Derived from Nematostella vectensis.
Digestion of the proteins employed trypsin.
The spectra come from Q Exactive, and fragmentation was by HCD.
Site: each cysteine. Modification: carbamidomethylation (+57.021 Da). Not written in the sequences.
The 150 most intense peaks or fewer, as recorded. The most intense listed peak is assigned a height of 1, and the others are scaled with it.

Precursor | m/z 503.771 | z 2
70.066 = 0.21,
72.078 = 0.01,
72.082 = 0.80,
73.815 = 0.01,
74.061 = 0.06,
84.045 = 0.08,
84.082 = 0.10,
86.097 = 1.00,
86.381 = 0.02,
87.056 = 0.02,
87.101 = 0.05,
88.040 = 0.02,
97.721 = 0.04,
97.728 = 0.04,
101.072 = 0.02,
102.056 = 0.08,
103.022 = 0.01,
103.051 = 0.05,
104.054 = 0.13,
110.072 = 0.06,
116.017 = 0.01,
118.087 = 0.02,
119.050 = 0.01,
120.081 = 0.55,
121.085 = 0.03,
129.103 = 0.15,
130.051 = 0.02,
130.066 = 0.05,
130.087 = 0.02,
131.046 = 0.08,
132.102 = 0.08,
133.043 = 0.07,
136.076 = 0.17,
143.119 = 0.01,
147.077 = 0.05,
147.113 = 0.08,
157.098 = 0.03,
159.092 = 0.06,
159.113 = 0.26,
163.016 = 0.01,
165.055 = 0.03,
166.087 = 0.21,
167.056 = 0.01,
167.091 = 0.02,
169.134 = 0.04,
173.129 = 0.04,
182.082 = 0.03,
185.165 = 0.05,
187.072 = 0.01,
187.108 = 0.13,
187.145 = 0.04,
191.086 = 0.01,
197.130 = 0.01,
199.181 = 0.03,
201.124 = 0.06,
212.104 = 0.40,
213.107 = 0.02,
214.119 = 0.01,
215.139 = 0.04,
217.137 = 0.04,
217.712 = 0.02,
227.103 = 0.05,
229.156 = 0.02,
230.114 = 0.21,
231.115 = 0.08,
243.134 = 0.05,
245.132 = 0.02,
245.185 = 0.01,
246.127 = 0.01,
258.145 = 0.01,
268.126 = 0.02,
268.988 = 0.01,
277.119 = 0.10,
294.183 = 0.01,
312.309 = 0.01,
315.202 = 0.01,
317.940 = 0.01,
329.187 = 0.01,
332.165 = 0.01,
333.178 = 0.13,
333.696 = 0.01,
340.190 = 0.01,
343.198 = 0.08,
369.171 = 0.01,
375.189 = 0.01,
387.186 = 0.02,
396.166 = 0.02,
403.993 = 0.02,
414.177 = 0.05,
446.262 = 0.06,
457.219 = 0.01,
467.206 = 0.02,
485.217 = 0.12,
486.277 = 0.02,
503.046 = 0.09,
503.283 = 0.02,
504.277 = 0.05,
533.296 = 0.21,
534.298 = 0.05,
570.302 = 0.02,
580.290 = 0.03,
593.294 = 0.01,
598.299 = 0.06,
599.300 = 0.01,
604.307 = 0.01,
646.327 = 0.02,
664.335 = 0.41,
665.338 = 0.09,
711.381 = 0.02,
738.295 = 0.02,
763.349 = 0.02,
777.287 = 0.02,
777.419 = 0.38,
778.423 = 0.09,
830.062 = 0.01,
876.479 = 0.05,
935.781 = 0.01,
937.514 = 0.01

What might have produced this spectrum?
* [Carbamyl]-SVLMSLGEK	strong, 90%

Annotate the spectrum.
imm L/I at 86.097; imm V at 72.082; y6 at 664.335; b2-H2O at 212.104; y7 at 777.419; b2 at 230.114; y5 at 533.296; y1-H2O at 129.103; y3 at 333.178; imm M at 104.054; imm K-NH3 at 84.082; y6 isotope at 665.338; y7 isotope at 778.423; imm E at 102.056; y1 at 147.113; b3 at 343.198; imm E-H2O at 84.045; b2 isotope at 231.115; b1 at 131.046; y4 at 446.262; int(SL) at 201.124; y5 isotope at 534.298; imm L/I isotope at 87.101; a1 at 103.051; int(LM-CO) at 217.137; int(SL-CO) at 173.129; int(SLGE) at 387.186; int(LM) at 245.132; b2-H2O isotope at 213.107; y1-NH3 at 130.087; y6-H2O at 646.327; int(LMS) at 332.165; y2-H2O at 258.145; a3 at 315.202; int(GE) at 187.072